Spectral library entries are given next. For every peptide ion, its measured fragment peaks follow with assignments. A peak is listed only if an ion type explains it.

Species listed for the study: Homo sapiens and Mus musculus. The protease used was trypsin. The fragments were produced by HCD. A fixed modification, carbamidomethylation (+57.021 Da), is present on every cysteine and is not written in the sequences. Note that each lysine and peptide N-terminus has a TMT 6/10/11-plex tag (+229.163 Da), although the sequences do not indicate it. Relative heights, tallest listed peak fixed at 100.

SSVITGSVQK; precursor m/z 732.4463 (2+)
230.170 100 intact tag
289.208 11 a1
317.201 15 b1
376.277 30 y1
404.235 26 b2
475.309 15 a3
503.305 35 b3
603.407 8 y3
616.390 17 b4
717.430 5 b5
723.938 12 precursor-NH3++
831.487 4 y6-NH3
848.510 15 y6
861.492 10 b7
862.502 12 b7 iso1
961.592 9 y7
Confidence in the match: secure

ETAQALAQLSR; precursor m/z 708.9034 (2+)
175.118 33 y1
230.169 100 intact tag
245.124 10 y2-NH3
262.150 7 y2
331.217 16 a1
359.212 24 b1
442.247 7 b2-H2O
460.269 7 b2
503.295 6 y4
531.292 14 b3
574.332 6 y5
659.357 20 b4
699.898 15 precursor-H2O++
700.398 24 precursor-NH3++
730.392 47 b5
758.443 11 y7
843.475 24 b6
886.514 10 y8
914.506 14 b7
957.534 10 y9
1014.578 7 a8
1042.566 13 b8
1058.589 27 y10
Confidence in the match: secure

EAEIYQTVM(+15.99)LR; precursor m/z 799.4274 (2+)
136.075 12 Y immonium
158.092 13 y1-NH3
175.118 42 y1
230.169 100 intact tag
288.202 9 y2
331.217 18 a1
359.211 27 b1
430.246 15 b2
559.292 34 b3
672.378 33 b4
790.923 9 precursor-NH3++
835.439 22 b5
963.500 12 b6
1047.524 10 b7-NH3
1064.533 11 b7
Confidence in the match: secure

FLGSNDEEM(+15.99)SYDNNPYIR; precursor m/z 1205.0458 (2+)
136.075 5 Y immonium
175.119 21 y1
212.103 5 int. NP
230.170 100 intact tag
233.127 7 int. PY-CO
261.123 10 int. PY
271.176 5 y2-NH3
349.244 28 a1
377.239 54 b1
462.328 10 a2
490.323 29 b2
531.293 16 y4-NH3
547.344 17 b3
548.323 24 y4
634.383 6 b4
645.337 9 y5-NH3
662.359 8 y5
720.420 4 a5
748.422 7 b5
759.383 5 y6-NH3
776.407 59 y6
863.448 33 b6
891.427 7 y7
992.492 17 b7
1054.494 14 y8
1093.530 7 a8
1121.529 18 b8
1141.528 13 y9
1173.048 97 precursor-CH4SO++
1196.552 5 precursor-NH3++
1224.567 13 y10-CH4SO
1291.601 7 b10-CH4SO
1353.611 6 y11-CH4SO
1482.643 16 y12-CH4SO
1683.727 4 b13-CH4SO
1855.774 12 y16-CH4SO
Confidence in the match: secure

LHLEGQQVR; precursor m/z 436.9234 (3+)
110.071 27 H immonium
112.087 3 R-NH3 immonium
158.092 10 y1-NH3
175.119 34 y1
186.087 7 int. GQ
215.139 5 int. LE-CO
230.170 46 intact tag
240.660 22 b2++
243.134 3 int. LE
257.160 4 y2-NH3
274.187 7 y2
297.119 10 int. EGQ-H2O
297.201 4 b3++
314.145 9 int. GQQ
315.130 3 int. EGQ
315.259 37 a1
343.254 99 b1
361.723 5 b4++
385.219 6 y3-NH3
390.234 3 b5++
402.245 9 y3
443.187 2 int. EGQQ
452.318 25 a2
454.261 2 b6++
480.312 100 b2
513.278 4 y4-NH3
530.304 6 y4
570.298 5 y5-NH3
587.324 50 y5
593.395 5 b3
698.358 13 y6-H2O
716.372 40 y6
829.449 8 y7
Confidence in the match: secure